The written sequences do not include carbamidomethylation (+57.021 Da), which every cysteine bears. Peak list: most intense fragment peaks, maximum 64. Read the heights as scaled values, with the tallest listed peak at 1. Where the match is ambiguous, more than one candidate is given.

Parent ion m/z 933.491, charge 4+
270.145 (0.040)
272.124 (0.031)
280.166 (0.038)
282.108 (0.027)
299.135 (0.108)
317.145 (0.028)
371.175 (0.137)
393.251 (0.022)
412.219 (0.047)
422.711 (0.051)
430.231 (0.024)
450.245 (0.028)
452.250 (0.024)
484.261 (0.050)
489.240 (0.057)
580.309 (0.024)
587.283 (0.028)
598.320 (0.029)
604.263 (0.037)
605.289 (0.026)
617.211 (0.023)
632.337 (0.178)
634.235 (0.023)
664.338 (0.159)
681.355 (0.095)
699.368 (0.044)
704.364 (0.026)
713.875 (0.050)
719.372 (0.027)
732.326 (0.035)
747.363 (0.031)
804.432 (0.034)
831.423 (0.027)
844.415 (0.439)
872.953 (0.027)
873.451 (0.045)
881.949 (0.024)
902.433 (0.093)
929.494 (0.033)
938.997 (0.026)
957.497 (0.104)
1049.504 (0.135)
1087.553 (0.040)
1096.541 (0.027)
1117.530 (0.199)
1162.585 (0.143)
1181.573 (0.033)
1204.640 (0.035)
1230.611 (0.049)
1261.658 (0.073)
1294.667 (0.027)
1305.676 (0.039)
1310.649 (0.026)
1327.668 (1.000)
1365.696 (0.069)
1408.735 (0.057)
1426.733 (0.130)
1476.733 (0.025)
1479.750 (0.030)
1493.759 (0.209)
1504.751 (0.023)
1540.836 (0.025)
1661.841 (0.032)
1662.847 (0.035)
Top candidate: STTDNDIALLHLAQPATLSQTIVPICLPDSGLAER
Match probability: 0.90
Share of listed intensity explained: 75%
Bond coverage: 15 of 34
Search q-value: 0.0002
Protein: Vitamin K-dependent protein C (PROC, P04070)
Precursor neutral mass: 3729.935 Da
Residues the ladder does not order: S1-D6, I7-H11, P15-A16, L18-I22, S30-R35
Peak assignments:
- 270.145: internal PAT
- 272.124: b3-H2O
- 299.135: internal SQT-H2O
- 317.145: internal SQT
- 371.175: internal PIC
- 422.711: y8++
- 430.231: internal TLSQ
- 450.245: internal HLAQ
- 484.261: internal PICL
- 598.320: internal PATLSQ
- 617.211: b6-NH3
- 632.337: y6
- 634.235: b6
- 664.338: y12++
- 713.875: y13++
- 747.363: y7
- 831.423: b16++
- 844.415: y8
- 872.953: b17-H2O++
- 873.451: b17-NH3++
- 881.949: b17++
- 929.494: b18-H2O++
- 957.497: y9
- 1087.553: b21-H2O++
- 1117.530: y10
- 1181.573: b11
- 1230.611: y11
- 1294.667: b12
- 1310.649: y12-NH3
- 1327.668: y12
- 1365.696: b13
- 1408.735: y13-H2O
- 1426.733: y13
- 1476.733: b14-NH3
- 1493.759: b14
- 1540.836: y29-NH3++
- 1661.841: b16
- 1662.847: b16 isotope

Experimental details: The sample was prepared from Homo sapiens. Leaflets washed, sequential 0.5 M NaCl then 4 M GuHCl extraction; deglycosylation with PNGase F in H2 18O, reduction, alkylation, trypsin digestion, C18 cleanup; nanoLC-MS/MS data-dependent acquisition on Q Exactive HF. Sample conditions: material: aortic valve leaflet; extract: 4 M guanidine hydrochloride extract (core matrisome), deglycosylated. The protein sample was treated with trypsin for digestion. Fragmentation was carried out by HCD, with Q Exactive HF as the instrument.